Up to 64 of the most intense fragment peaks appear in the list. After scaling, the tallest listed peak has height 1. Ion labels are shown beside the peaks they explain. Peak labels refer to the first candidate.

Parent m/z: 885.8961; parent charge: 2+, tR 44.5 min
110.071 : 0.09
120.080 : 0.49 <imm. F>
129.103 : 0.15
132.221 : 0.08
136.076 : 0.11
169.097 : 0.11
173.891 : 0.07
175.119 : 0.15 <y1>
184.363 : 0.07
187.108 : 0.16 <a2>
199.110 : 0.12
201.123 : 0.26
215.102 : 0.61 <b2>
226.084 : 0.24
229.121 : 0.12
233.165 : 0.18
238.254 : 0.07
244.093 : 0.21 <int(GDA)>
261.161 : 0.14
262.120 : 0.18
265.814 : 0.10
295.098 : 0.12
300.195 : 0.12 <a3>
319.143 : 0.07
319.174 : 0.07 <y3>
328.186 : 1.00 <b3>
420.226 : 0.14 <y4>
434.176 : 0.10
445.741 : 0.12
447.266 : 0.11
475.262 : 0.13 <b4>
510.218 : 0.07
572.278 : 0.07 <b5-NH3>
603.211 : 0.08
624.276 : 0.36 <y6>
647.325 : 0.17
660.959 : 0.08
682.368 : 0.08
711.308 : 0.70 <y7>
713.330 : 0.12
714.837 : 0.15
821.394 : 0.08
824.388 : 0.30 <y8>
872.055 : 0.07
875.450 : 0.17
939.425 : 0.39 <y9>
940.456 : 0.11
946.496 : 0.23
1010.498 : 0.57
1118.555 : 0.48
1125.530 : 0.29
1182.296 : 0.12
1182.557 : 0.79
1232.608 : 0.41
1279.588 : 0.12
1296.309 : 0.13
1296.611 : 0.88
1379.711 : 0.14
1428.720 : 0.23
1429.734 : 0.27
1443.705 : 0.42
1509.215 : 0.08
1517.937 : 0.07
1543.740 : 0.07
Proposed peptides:
1. VDIFNGDADLSGM(+15.99)TGSR, probability 0.99
Elemental formula: C72H115N21O29S
Theoretical neutral mass: 1769.7890 Da
Share of listed intensity explained: 35%
Bonds covered: 10 of 16
Measured neutral mass: 1769.778 Da
Order not fixed by the main ion series: V1-D2, N5-A8, G12-M13, G15-S16

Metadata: Organism(s): Homo sapiens. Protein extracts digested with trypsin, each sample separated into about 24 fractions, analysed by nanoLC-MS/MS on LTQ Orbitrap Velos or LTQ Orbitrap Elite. These are HCD spectra.